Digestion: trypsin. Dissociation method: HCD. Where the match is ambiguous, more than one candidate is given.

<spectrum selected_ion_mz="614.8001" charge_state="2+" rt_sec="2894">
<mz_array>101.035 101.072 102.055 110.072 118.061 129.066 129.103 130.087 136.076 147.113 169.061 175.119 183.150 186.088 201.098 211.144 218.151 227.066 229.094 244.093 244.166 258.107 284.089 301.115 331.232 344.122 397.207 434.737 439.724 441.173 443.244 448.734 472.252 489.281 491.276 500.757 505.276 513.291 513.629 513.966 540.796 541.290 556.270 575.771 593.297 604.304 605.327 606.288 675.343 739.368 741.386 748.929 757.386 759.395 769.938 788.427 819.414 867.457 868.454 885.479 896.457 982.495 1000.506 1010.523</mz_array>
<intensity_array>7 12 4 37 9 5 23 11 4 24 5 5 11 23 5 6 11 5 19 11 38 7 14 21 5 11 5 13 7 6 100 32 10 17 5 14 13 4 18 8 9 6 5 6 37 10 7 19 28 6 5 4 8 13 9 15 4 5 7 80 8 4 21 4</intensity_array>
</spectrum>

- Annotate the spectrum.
  443.244 y8++, 885.479 y8, 675.343 y6, 147.113 y1, 129.103 y1-H2O, 1000.506 y9, 229.094 b2, 606.288 precursor-NH3++, 489.281 y4, 788.427 y7, 500.757 y9++, 101.072 imm. Q, 130.087 y1-NH3, 244.093 int. QD, 344.122 b3, 183.150 int. PL-CO, 604.304 y5, 472.252 y4-NH3, 101.035 b1, 868.454 y8-NH3, 441.173 b4, 211.144 int. PL, 201.098 a2, 556.270 y10-NH3++, 397.207 int. DPLA, 982.495 y9-H2O, 102.055 imm. E

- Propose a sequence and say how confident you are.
  [Carbamyl]-GQDPLADRGEK (firm)

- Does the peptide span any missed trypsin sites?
  1 (after R8).